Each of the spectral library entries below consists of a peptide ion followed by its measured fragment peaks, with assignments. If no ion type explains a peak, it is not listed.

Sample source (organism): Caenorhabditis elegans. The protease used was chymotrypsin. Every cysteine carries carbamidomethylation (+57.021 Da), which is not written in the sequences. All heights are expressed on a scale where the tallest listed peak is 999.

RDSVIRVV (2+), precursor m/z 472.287
112.087	186	imm R-NH3
118.086	120	y1
217.155	166	y2
255.109	102	b2-NH3
272.135	281	b2
356.229	148	y3-NH3
359.170	104	b3
373.256	103	y3
413.748	100	b7(2+)
430.241	167	a4
441.210	181	b4-NH3
458.237	999	b4
463.284	137	p-H2O(2+)
486.341	136	y4
543.326	236	a5
554.295	128	b5-NH3
571.321	550	b5
585.410	159	y5
672.441	692	y6
699.427	120	a6
710.395	918	b6-NH3
727.422	945	b6
787.469	525	y7
809.466	108	b7-NH3
Probability correct: 99%

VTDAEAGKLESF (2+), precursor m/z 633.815
120.081	999	imm F
166.087	561	y1
173.129	817	a2
183.113	236	b2-H2O
201.124	587	b2
235.108	154	y2-H2O
253.119	367	y2
257.161	260	AGK internal
288.119	233	TDA internal
298.141	447	b3-H2O
316.114	269	DAE internal
316.151	377	b3
370.246	235	AGKL internal
387.152	152	DAEA internal
417.163	154	TDAE internal
623.342	194	y5
680.363	444	y6
751.400	469	y7
862.432	187	y8-H2O
880.443	175	y8
951.481	192	y9
1066.507	181	y10
Probability correct: 99%

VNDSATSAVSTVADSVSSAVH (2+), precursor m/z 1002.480
156.077	999	y1
214.119	337	b2
255.146	302	y2
299.099	231	NDS-H2O internal
317.108	269	NDS internal
326.183	225	y3
329.146	319	b3
359.194	200	TSAV internal
388.148	306	NDSA internal
413.215	311	y4
500.248	706	y5
599.316	215	y6
686.348	365	y7
872.414	538	y9
1072.528	205	y11
1141.555	229	y12-H2O
1159.562	679	y12
1258.627	465	y13
1329.658	210	y14
Probability correct: 98%